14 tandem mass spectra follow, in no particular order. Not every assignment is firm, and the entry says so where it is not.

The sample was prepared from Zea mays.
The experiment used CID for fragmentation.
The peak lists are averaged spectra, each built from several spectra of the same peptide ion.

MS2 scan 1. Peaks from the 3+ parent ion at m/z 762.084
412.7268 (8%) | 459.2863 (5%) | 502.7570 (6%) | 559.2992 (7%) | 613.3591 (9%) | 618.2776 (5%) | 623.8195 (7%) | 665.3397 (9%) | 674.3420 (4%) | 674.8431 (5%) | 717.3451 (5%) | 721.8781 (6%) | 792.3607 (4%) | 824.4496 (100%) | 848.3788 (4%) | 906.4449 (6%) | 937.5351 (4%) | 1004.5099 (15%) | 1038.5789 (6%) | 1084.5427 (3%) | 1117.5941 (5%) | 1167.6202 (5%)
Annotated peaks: 613.3591 y5, 824.4496 y7 +PN, 412.7268 y7²⁺, 937.5351 y8 +I, 1038.5789 y9 +T, 1167.6202 y10 +E, 459.2863 b4, 1004.5099 b9, 1117.5941 b10 +I
Candidate: VLFVC(+57.02)TANVIETIPNPLLDR (0.90)
Elemental formula: C103H170N26O30S

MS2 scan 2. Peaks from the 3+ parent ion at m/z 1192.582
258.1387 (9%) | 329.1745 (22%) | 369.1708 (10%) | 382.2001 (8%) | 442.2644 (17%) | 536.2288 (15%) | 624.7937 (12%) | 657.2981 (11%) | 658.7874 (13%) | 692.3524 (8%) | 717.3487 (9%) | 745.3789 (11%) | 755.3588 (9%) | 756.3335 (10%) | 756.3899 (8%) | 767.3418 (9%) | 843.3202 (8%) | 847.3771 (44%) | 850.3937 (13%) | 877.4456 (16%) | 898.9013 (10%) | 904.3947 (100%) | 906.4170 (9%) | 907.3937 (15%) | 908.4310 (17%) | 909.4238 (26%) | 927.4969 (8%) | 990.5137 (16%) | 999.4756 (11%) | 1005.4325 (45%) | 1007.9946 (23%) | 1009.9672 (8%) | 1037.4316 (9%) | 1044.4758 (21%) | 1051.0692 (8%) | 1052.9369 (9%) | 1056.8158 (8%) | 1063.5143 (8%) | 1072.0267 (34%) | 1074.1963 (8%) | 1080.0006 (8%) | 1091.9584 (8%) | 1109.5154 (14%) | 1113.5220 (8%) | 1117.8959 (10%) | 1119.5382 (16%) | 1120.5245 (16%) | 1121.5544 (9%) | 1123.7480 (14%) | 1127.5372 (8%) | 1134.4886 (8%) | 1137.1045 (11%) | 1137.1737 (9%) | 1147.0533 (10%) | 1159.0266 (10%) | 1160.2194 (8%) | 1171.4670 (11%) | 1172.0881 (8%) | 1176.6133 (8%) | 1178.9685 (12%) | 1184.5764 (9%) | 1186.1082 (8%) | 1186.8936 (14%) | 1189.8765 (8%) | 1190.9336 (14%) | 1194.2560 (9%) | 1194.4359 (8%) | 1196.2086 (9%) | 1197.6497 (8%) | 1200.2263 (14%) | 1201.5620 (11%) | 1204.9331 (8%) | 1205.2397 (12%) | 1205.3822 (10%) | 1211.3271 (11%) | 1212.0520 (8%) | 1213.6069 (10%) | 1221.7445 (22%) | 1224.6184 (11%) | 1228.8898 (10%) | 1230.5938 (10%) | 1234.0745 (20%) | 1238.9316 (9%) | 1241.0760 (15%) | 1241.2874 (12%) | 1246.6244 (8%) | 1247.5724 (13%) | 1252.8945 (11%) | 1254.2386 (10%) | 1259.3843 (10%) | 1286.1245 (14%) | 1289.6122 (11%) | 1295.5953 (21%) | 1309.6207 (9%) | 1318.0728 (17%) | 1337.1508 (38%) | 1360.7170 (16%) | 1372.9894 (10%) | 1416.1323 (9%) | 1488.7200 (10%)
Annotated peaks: 536.2288 y4, 847.3771 y7 +PDV, 904.3947 y8 +G, 1005.4325 y9 +T, 1247.5724 y11 +EL, 717.3487 y13²⁺ +VS, 908.4310 y17²⁺, 1044.4758 y20²⁺ +ANS, 258.1387 b3 +VAS, 329.1745 b4 +A, 442.2644 b5 +I, 1246.6244 b12, 1488.7200 b14 +LE, 1230.5938 y11-NH3, 658.7874 y12-H2O²⁺, 1186.8936 parent-NH3³⁺, 369.1708 int. GPDV
Candidate: VASAIESFALEQLEANSGPVEVSELTGPDVMEEK (0.90)
Elemental formula: C154H247N37O58S

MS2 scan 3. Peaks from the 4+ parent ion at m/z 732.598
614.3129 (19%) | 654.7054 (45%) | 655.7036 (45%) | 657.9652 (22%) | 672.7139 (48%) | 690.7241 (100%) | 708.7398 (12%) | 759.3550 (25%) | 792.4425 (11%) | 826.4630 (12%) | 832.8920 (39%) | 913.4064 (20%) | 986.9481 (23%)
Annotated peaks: 913.4064 y14²⁺, 986.9481 y15²⁺ +F, 614.3129 b6, 826.4630 b8 +VI
Candidate: VTVQGEVIEFC(+57.02)FGEEHLC(+57.02)FQTLQ(+0.98)R (0.25) or VTVQGEVIEFC(+57.02)FGEEHLC(+57.02)FQ(+0.98)TLQR (0.20) or VTVQ(+0.98)GEVIEFC(+57.02)FGEEHLC(+57.02)FQTLQR (0.10) or other (0.45)
These differ only in where the modification sits.

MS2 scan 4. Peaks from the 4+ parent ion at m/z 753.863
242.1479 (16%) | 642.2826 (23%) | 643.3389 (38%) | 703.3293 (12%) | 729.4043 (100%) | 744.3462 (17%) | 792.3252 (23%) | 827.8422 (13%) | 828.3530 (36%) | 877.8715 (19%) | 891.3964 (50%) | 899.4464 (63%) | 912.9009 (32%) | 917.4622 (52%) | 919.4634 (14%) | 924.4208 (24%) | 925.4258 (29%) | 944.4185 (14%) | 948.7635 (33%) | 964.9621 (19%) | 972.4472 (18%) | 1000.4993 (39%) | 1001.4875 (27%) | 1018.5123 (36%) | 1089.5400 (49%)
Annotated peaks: 729.4043 y7, 917.4622 y9 +GM, 1018.5123 y10 +T, 1089.5400 y11 +A, 891.3964 y25³⁺, 924.4208 y26³⁺ +V, 242.1479 b3 +VAA, 912.9009 b17²⁺, 899.4464 y9-H2O, 1000.4993 y10-H2O, 1001.4875 y10-NH3
Candidate: VAAVC(+57.02)NDANVAHSSHQYVATGMPTEAALK (0.90)
Elemental formula: C127H202N38O43S2

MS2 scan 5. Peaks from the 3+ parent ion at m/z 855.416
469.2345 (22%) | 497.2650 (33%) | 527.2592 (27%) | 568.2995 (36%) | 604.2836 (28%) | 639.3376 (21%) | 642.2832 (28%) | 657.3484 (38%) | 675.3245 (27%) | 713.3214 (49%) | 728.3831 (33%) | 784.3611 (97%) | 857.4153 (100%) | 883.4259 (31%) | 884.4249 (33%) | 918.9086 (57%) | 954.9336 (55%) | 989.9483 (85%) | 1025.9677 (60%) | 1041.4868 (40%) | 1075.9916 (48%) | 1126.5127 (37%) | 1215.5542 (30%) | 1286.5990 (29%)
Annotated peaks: 527.2592 y5, 642.2832 y6 +D, 713.3214 y7 +A, 784.3611 y8 +A, 883.4259 y9 +V, 1041.4868 y11 +SA, 1215.5542 y13 +SS, 1286.5990 y14 +A, 918.9086 y20²⁺, 989.9483 y22²⁺ +AA, 1075.9916 y24²⁺ +TA, 1126.5127 y25²⁺ +T, 657.3484 b8, 728.3831 b9 +A, 497.2650 b6-H2O, 568.2995 b7-H2O, 639.3376 b8-H2O, 884.4249 b11-H2O
Candidate: VAAATTAAASSSFAAASSSAVAADSGAHR (0.90)
Elemental formula: C105H170N34O41

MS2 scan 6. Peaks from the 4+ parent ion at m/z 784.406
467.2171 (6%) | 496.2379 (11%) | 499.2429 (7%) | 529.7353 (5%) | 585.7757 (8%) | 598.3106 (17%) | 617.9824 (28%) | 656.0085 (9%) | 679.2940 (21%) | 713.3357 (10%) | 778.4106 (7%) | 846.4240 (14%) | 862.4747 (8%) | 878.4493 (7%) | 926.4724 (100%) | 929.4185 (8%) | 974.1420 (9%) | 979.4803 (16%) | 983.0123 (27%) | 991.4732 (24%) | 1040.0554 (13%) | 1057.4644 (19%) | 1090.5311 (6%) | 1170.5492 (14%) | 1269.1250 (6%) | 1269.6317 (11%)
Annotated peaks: 467.2171 y3 +EYR, 679.2940 y5 +PD, 991.4732 y8 +PSK, 496.2379 y8²⁺, 1090.5311 y9 +V, 926.4724 y16²⁺, 617.9824 y16³⁺, 983.0123 y17²⁺ +I, 1269.1250 y22²⁺, 846.4240 y22³⁺, 979.4803 y26³⁺, 598.3106 b6, 713.3357 b7 +D, 929.4185 b9 +TD, 1057.4644 b10 +Q, 1170.5492 b11 +I, 1269.6317 y22²⁺ isotope
Candidate: VVGDNIDTDQIIPAEHLTLVPSKPDEYR (0.90)
Elemental formula: C138H220N36O47

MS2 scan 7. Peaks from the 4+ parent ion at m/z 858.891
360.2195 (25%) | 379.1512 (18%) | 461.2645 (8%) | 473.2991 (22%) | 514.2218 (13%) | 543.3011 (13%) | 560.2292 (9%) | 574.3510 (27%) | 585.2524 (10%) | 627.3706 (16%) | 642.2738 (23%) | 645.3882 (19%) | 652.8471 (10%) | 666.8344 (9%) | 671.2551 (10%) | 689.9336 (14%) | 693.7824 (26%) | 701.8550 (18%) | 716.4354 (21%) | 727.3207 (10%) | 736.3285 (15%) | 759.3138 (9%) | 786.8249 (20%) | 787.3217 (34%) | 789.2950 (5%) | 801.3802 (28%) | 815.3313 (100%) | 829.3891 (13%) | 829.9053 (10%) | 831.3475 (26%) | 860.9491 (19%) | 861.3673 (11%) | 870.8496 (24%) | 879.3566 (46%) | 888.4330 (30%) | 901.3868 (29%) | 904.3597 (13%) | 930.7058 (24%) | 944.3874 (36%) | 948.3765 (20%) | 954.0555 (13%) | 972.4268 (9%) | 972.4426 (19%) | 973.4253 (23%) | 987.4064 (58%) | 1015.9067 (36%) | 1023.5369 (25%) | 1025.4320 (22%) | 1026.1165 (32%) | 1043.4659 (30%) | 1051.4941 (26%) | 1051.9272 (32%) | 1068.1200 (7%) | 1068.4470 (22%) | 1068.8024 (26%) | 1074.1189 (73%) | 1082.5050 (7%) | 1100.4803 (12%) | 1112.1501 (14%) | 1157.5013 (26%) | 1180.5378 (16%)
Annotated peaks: 585.2524 y5, 642.2738 y6 +G, 901.3868 y9 +AST, 972.4426 y10 +A, 1043.4659 y11 +A, 1100.4803 y12 +G, 1157.5013 y13 +G, 693.7824 y15²⁺ +ND, 786.8249 y17²⁺ +GE, 815.3313 y18²⁺ +G, 879.3566 y19²⁺ +Q, 987.4064 y21²⁺ +SE, 1015.9067 y22²⁺ +G, 787.3217 y25³⁺ +EEA, 1074.1189 y33³⁺, 360.2195 b3 +VIF, 473.2991 b4 +I, 574.3510 b5 +T, 645.3882 b6 +A, 716.4354 b7 +A, 701.8550 b13²⁺, 1025.4320 y11-H2O, 870.8496 y19-NH3²⁺, 627.3706 b6-H2O, 829.3891 b16-H2O²⁺
Candidate: VIFITAANKDEEAGSEQGGENDGGAAASTGGDHEK (0.99)
Elemental formula: C140H218N42O59

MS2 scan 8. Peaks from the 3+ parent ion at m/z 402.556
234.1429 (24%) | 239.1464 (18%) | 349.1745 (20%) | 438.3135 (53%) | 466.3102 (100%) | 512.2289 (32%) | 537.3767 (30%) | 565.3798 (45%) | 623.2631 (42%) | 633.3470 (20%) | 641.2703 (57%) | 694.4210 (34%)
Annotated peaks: 234.1429 y2 +SK, 349.1745 y3 +D, 512.2289 y4 +Y, 641.2703 y5 +E, 466.3102 b4, 565.3798 b5 +V, 694.4210 b6 +E, 623.2631 y5-H2O, 239.1464 b2-NH3, 438.3135 a4, 537.3767 a5
Candidate: VRPLVEYDSK (0.99)
Elemental formula: C54H88N14O17

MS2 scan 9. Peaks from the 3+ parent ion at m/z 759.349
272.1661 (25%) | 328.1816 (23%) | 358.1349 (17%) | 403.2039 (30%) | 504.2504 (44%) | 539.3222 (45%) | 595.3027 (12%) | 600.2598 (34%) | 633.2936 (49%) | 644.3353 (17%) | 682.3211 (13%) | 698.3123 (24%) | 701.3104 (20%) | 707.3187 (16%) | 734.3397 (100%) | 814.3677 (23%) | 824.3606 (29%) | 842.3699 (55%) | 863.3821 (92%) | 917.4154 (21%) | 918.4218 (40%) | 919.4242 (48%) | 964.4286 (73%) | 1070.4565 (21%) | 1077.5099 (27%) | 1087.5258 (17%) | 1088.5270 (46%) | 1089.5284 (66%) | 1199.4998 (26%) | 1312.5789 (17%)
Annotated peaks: 403.2039 y3 +PMR, 504.2504 y4 +T, 633.2936 y5 +E, 734.3397 y6 +T, 863.3821 y7 +E, 964.4286 y8 +T, 1077.5099 y9 +L, 707.3187 y20³⁺, 698.3123 b8, 842.3699 b10 +GS, 1070.4565 b12 +PM, 1199.4998 b13 +E, 1312.5789 b14 +L, 824.3606 b10-H2O, 814.3677 a10, 358.1349 int. PME, 701.3104 int. PMELTE
Candidate: VGPWGGSGGSPMELTETETPMR (0.90)
Elemental formula: C96H150N26O34S2

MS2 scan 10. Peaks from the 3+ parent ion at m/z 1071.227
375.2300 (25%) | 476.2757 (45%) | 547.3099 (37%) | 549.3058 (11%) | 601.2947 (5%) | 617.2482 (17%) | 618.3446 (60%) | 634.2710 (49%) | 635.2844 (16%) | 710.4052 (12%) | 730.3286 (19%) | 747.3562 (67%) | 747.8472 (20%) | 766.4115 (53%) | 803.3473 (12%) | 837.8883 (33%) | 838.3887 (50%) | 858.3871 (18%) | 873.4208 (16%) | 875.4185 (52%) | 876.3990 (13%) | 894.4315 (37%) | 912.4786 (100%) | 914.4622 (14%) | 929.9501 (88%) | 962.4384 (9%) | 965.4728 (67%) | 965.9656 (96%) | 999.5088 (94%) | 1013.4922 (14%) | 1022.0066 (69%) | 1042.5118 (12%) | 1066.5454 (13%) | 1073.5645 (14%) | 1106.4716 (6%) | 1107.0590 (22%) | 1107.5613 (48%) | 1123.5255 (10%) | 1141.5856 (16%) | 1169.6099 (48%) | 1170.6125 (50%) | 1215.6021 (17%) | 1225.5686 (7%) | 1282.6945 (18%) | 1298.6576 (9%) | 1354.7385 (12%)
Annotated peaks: 375.2300 y3 +VTR, 476.2757 y4 +T, 547.3099 y5 +A, 618.3446 y6 +A, 912.4786 y8 +FF, 999.5088 y9 +S, 1169.6099 y11 +VA, 1282.6945 y12 +L, 634.2710 b5, 747.3562 b6 +L, 875.4185 b7 +Q, 1123.5255 b9 +TF, 617.2482 b5-NH3, 730.3286 b6-NH3, 858.3871 b7-NH3, 635.2844 b5 isotope, 1170.6125 y11 isotope
Candidate: YDNQLLQTFTSSLYLAALVASFFAATVTR (0.90)
Elemental formula: C149H227N35O44

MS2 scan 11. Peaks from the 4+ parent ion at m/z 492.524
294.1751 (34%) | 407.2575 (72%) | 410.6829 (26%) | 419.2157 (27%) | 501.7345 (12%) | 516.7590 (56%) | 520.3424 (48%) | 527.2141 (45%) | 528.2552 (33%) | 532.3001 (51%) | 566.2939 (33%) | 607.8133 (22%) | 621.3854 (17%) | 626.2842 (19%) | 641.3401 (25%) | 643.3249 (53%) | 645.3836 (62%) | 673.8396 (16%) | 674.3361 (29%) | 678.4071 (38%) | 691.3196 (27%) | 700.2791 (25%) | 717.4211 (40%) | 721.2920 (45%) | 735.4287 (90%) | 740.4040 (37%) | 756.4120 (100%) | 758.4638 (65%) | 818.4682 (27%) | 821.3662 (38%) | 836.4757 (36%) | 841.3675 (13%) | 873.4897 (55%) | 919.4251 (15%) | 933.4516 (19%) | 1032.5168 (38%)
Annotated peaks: 294.1751 y2 +FK, 407.2575 y3 +L, 520.3424 y4 +I, 621.3854 y5 +T, 678.4071 y6 +G, 735.4287 y7 +G, 836.4757 y8 +T, 740.4040 b7, 1032.5168 b9 +YE, 516.7590 b9²⁺, 566.2939 b10²⁺ +V, 673.8396 b13²⁺ +TGG, 717.4211 y7-H2O, 818.4682 y8-H2O, 674.3361 y12-NH3²⁺, 607.8133 b11-H2O²⁺, 527.2141 int. PHYE, 626.2842 int. PHYEV
Candidate: VLVGHPHYEVTGGTILFK (0.99)
Elemental formula: C93H143N23O24

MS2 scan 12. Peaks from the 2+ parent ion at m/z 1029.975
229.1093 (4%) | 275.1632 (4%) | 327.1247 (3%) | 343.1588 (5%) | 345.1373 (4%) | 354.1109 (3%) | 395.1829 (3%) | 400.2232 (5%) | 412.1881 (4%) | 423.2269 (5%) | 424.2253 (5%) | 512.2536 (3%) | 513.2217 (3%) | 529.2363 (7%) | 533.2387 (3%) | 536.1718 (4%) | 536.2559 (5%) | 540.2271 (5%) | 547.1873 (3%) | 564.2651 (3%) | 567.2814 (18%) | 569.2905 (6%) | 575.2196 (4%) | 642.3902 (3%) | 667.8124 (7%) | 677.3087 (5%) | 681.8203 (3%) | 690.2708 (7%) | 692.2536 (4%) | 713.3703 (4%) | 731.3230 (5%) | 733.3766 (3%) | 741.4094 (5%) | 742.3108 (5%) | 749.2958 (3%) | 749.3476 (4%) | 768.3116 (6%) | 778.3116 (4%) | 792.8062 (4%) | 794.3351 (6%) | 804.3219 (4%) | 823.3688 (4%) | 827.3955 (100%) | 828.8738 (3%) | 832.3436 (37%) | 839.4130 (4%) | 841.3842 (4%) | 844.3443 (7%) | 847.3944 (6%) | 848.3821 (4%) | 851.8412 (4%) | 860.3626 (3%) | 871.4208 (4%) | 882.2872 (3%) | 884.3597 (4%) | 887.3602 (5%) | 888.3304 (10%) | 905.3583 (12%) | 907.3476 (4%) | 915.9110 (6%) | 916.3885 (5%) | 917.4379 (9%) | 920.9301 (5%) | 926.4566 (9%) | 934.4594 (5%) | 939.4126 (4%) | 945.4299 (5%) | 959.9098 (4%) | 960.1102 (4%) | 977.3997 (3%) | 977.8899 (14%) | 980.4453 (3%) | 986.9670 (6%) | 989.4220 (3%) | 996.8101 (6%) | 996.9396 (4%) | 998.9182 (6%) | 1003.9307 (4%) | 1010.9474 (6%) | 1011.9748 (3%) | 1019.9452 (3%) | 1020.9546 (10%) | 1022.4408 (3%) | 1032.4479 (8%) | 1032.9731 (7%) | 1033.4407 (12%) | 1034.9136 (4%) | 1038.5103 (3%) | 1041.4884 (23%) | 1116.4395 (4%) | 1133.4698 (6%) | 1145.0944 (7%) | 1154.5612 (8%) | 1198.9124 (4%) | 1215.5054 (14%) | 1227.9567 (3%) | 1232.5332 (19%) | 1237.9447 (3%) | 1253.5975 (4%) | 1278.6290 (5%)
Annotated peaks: 423.2269 y3 +FTR, 567.2814 y5 +GS, 827.3955 y7 +PY, 926.4566 y8 +V, 1041.4884 y9 +D, 1154.5612 y10 +I, 915.9110 y16²⁺, 980.4453 y17²⁺ +E, 343.1588 b3 +VEN, 690.2708 b6 +TMD, 905.3583 b8 +SQ, 1133.4698 b10 +ID, 1232.5332 b11 +V, 512.2536 y9-H2O²⁺, 887.3602 b8-H2O, 888.3304 b8-NH3, 1116.4395 b10-NH3, 1215.5054 b11-NH3, 1020.9546 parent-H2O²⁺, 327.1247 int. ENT-H2O, 345.1373 int. ENT
Candidate: VENTMDSQIDVPYGSFTR (0.99)
Elemental formula: C88H135N23O32S

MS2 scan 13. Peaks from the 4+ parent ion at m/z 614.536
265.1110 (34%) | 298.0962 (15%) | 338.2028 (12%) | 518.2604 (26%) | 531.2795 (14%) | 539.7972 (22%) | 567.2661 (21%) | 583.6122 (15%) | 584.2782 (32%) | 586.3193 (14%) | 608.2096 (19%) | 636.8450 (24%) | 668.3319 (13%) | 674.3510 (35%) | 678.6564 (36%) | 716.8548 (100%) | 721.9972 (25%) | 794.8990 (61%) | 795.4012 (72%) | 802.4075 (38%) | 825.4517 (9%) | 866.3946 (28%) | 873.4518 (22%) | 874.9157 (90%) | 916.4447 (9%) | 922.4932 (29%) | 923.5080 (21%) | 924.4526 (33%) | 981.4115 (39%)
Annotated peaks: 586.3193 y6, 825.4517 y9 +PAA, 922.4932 y10 +P, 539.7972 y11²⁺ +R, 636.8450 y13²⁺ +GH, 716.8548 y14²⁺ +C(+57.02), 794.8990 y16²⁺ +GV, 874.9157 y17²⁺ +C(+57.02), 583.6122 y17³⁺, 924.4526 y18²⁺ +V, 678.6564 y20³⁺ +GE, 608.2096 b5, 531.2795 y11-NH3²⁺, 866.3946 y17-NH3²⁺, 265.1110 a2, 795.4012 y16²⁺ isotope, 923.5080 y10 isotope
Candidate: YEEGEVC(+57.02)GVC(+57.02)GHRPPAASPVGAR (0.90)
Elemental formula: C102H159N33O34S2

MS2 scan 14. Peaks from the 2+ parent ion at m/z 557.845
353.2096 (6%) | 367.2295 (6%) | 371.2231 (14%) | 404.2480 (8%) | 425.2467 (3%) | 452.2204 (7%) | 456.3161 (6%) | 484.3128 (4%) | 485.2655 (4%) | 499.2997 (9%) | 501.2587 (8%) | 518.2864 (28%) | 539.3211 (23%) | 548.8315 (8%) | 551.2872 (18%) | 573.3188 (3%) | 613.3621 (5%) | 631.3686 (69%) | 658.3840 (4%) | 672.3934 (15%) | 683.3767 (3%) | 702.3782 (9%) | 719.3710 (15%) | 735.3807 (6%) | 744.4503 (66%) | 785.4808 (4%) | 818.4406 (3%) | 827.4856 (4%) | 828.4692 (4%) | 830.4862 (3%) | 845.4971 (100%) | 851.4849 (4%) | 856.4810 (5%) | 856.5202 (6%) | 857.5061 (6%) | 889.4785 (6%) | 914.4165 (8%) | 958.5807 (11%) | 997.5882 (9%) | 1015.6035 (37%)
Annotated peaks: 404.2480 y4, 518.2864 y5 +N, 631.3686 y6 +I, 744.4503 y7 +L, 845.4971 y8 +T, 958.5807 y9 +L, 1015.6035 y10 +G, 371.2231 b4, 501.2587 y5-NH3, 613.3621 y6-H2O, 827.4856 y8-H2O, 828.4692 y8-NH3, 997.5882 y10-H2O, 499.2997 y10-H2O²⁺, 353.2096 b4-H2O, 851.4849 b9-H2O, 548.8315 parent-H2O²⁺
Candidate: VGLTLINTGVK (0.99)
Elemental formula: C50H91N13O15